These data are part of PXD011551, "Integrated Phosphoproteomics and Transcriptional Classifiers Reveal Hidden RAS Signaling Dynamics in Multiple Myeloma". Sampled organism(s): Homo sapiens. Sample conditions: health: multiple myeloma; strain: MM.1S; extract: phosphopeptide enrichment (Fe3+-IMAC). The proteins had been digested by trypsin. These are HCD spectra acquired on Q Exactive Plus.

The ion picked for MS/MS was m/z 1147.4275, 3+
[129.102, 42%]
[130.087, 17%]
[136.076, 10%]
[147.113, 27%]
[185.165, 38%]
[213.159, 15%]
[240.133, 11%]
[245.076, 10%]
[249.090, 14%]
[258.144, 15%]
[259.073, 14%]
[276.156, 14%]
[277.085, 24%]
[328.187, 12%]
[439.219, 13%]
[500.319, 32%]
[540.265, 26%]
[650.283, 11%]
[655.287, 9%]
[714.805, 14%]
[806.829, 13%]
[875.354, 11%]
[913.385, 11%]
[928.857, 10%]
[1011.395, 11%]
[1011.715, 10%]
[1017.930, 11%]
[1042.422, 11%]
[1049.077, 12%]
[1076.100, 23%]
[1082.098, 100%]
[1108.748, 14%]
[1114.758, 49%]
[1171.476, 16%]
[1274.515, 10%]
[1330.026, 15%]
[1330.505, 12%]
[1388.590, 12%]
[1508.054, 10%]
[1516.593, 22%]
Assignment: VLDEEGS[Phospho]EREFDEDS[Phospho]DEKEEEEDTYEK [very high]
Monoisotopic mass: 3439.2549 Da
Mass error: +1.7 ppm
Explained intensity: 54%
Bonds covered: 12 of 26
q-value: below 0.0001
Taxon: Homo sapiens
Fragment assignments: 1114.758 p-H3PO4^3+, 129.102 y1-H2O, 185.165 a2, 147.113 y1, 540.265 y4, 130.087 y1-NH3, 1171.476 y9, 258.144 y2-H2O, 213.159 b2, 714.805 y11^2+, 276.156 y2, 439.219 y3, 806.829 y13-H3PO4^2+, 1388.590 b12-H3PO4, 328.187 b3, 650.283 y10^2+, 913.385 y7, 1042.422 y8, 245.076 internal-DE, 928.857 y15-H3PO4^2+, 136.076 Y immonium, 1508.054 y24-H3PO4^2+, 655.287 y5